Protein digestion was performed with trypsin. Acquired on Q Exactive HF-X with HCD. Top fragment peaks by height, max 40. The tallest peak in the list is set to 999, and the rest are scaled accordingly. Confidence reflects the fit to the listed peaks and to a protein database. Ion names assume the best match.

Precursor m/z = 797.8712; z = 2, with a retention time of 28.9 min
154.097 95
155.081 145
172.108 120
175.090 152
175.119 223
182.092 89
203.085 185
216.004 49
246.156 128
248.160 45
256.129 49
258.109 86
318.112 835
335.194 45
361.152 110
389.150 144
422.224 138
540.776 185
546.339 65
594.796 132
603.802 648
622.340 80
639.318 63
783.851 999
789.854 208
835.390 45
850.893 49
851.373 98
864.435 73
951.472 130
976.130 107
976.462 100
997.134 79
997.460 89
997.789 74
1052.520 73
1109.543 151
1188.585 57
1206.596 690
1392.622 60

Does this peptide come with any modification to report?
Modifications to report: none.

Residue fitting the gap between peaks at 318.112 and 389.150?
Observed difference: 71.038. Matching residue: alanine (A). Residue mass: 71.037.

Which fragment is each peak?
b3 318.11
y13 1206.60
y13 2+ 603.80
b2 203.09
a2 175.09
y12 1109.54
int PG 155.08
b4 389.15
y4 422.22
y13-H2O 2+ 594.80
y10 951.47
a4 361.15
int ADA 258.11
y6 622.34
y9 864.44
y11 1052.52
y14 2+ 639.32
y13-H2O 1188.59
int PGT 256.13
y2 248.16
y3 335.19

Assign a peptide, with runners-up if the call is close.
MADAPGTSNGATVSSTK
Confidence in the match: confident, 99%

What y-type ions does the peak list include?
y2, y3, y4, y6, y9, y10, y11, y12, y13 and y14.

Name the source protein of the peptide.
Zinc finger protein 592 (Znf592, Q8BHZ4), residues 1102 to 1118; it is shared, with other genes numbering 1.